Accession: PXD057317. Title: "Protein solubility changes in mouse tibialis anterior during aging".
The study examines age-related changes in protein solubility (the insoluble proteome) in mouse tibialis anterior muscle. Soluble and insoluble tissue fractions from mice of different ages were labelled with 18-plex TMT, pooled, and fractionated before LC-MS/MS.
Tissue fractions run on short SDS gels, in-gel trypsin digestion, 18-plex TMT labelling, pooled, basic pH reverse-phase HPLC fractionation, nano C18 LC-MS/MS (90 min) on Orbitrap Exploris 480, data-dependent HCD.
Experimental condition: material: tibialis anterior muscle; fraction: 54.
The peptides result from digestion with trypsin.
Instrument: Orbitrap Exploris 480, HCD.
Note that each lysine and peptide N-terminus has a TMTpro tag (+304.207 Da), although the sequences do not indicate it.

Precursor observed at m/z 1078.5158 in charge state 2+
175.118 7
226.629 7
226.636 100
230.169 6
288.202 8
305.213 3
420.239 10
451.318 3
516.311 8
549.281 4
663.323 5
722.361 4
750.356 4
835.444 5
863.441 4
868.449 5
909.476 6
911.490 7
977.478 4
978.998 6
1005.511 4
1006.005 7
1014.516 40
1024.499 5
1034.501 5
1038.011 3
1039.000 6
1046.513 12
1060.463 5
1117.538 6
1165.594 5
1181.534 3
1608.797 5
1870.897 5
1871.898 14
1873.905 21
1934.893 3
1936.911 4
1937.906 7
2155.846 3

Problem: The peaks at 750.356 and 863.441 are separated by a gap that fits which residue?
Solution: The two peaks differ by 113.085; this matches leucine or isoleucine (L/I), residue mass 113.084.

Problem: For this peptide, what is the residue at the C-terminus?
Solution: Residue: arginine (R).

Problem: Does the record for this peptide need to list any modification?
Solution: Yes. Modification(s): oxidation on M8 and oxidation on M11.

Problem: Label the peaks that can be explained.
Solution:
  1046.51 p-CH4SO²⁺
  420.24 b1
  516.31 y4
  288.20 y2
  175.12 y1
  911.49 y8-CH4SO
  1117.54 b8-CH4SO
  663.32 b3
  835.44 a5
  1034.50 b7
  549.28 b2
  750.36 b4
  977.48 b6
  863.44 b5
  722.36 a4
  1181.53 b8
  305.21 whole tag

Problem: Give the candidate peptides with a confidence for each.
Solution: DENSINGM[Oxidation]PNM[Oxidation]TVELR (firm, 99%)